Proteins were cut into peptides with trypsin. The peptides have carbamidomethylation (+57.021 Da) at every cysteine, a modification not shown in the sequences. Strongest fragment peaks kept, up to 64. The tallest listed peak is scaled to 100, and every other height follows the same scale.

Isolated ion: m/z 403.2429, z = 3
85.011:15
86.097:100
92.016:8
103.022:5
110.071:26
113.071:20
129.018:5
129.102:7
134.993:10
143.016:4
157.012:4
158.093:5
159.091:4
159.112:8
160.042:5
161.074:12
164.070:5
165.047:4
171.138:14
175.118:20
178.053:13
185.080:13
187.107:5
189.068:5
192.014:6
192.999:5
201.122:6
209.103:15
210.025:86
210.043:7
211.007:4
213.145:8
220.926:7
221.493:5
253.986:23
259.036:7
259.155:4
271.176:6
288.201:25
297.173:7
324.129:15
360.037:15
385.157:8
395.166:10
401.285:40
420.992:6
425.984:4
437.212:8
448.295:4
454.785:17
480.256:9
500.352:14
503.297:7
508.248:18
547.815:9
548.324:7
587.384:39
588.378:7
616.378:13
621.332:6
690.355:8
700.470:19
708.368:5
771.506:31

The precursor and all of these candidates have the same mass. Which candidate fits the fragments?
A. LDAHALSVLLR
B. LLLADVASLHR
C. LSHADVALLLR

A, LDAHALSVLLR. Counting the matched b and y ions gives 13 for A, 2 for B and 5 for C.

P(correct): 0.99
Assignments: immonium L/I = 86.10, immonium H = 110.07, y1-NH3 = 158.09, internal SV-CO = 159.11, y1 = 175.12, internal SV = 187.11, a2 = 201.12, internal AH = 209.10, y2-NH3 = 271.18, y2 = 288.20, internal DAH = 324.13, internal DAHA = 395.17, y3 = 401.29, b4 = 437.21, y8++ = 454.79, a5 = 480.26, y4 = 500.35, b5 = 508.25, y10++ = 547.82, y5 = 587.38, b6 = 621.33, b7-H2O = 690.36, y6 = 700.47, b7 = 708.37, y7 = 771.51